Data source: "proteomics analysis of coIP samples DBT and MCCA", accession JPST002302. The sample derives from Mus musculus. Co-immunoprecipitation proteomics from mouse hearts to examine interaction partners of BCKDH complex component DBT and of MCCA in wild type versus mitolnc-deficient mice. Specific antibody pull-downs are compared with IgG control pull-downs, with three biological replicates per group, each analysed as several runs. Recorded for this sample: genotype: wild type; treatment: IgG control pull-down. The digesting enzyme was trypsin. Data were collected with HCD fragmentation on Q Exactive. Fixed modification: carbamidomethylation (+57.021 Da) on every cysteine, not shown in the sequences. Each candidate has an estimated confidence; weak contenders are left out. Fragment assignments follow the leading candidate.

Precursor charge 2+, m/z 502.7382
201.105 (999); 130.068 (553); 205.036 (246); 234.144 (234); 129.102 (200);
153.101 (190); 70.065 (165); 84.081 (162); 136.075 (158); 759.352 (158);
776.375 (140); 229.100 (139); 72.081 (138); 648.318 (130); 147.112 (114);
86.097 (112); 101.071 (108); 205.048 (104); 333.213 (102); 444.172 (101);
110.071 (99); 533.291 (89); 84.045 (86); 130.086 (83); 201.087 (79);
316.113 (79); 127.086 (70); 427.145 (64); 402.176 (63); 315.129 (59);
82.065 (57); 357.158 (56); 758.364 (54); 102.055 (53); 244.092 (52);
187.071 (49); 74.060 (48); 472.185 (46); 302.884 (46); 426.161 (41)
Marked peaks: y1 +K (147.11) | y2 +S (234.14) | y3 +V (333.21) | y5 +AE (533.29) | y6 +D (648.32) | y7 +Q (776.38) | b2 +[Delta:H(2)C(2)]-AM (229.10) | b3 +Q (357.16) | b4 +D (472.19) | y1-H2O (129.10) | y1-NH3 (130.09) | y7-H2O (758.36) | y7-NH3 (759.35) | a1 (70.07) | a2 (201.11) | int DA (187.07) | int AE (201.09) | int QD (244.09) | int QDA (315.13) | int DAE (316.11) | int QDAE (444.17) | immonium V (72.08) | immonium E-H2O (84.05) | immonium K-NH3 (84.08) | immonium Q (101.07) | immonium E (102.06)
Interpretation: [Delta:H(2)C(2)]-AMQDAEVSK
Posterior probability: 80%
Observed mass: 1003.462 Da